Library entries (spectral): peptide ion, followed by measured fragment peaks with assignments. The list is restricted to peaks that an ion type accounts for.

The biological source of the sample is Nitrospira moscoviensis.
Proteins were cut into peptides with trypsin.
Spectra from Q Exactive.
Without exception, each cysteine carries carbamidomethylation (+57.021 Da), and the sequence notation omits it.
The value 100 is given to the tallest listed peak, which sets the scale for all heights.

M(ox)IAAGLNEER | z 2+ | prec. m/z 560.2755
86.097	42	imm L/I
175.118	21	y1
233.131	100	a2
261.126	24	b2
268.162	19	b3-CH4SO
304.161	19	y2
332.163	22	b3
717.346	23	y6
788.375	40	y7
859.411	45	y8
ID confidence: 99%

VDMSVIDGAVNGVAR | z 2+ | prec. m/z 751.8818
104.053	43	imm M
175.118	25	y1
185.164	12	VI-CO internal
187.107	23	a2
201.068	12	MS-H2O internal
213.160	9	VI internal
215.101	42	b2
219.079	16	MS internal
246.155	12	y2
247.074	9	DM internal
346.142	16	b3
402.244	7	y4
415.163	61	b4-H2O
433.172	23	b4
516.287	11	y5
615.353	21	y6
743.414	100	y8
858.439	86	y9
971.522	99	y10
ID confidence: 99%

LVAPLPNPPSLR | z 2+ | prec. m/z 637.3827
141.102	13	AP-CO internal
169.096	35	AP internal
175.118	19	y1
183.148	47	PL-CO internal
184.106	7	PN-CO internal
185.164	76	a2
211.143	20	PL internal
212.102	47	PN internal
213.158	91	b2
282.180	12	APL internal
333.683	7	y6-NH3²⁺
390.719	56	y7²⁺
552.311	10	y5-NH3
569.338	65	y5
683.373	11	y6
780.433	100	y7
990.567	65	y9
ID confidence: 99%